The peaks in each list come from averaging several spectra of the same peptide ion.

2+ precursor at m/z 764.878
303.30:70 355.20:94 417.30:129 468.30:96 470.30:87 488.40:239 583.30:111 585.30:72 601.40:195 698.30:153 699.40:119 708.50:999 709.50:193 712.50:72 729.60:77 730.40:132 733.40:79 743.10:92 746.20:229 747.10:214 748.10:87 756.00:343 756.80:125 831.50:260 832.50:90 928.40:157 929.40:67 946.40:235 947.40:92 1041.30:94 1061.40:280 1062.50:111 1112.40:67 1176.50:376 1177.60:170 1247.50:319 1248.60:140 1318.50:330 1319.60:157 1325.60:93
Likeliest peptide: LPAADDDTEIANVGK, 99%
PTMs: none
Bond coverage: 13 of 14
Marked peaks: y14++ = 708.50; y11 = 1176.50; parent-H2O++ = 756.00; y13 = 1318.50; y12 = 1247.50; y10 = 1061.40; y8 = 831.50; y5 = 488.40; y9 = 946.40; y6 = 601.40; y11 iso1 = 1177.60; b9 = 928.40; y13 iso1 = 1319.60; b7 = 698.30; y12 iso1 = 1248.60; y7 = 730.40; y4 = 417.30; b6 = 583.30; y10 iso1 = 1062.50; b5 = 468.30; b13 = 1325.60; y9 iso1 = 947.40; y8 iso1 = 832.50; y5-H2O = 470.30; y7-H2O = 712.50; y3 = 303.30; b11 = 1112.40

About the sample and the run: Species of origin: Schizosaccharomyces pombe. The peptide ions were fragmented by CID. Low-resolution MS/MS; allow 0.5 m/z on fragment masses.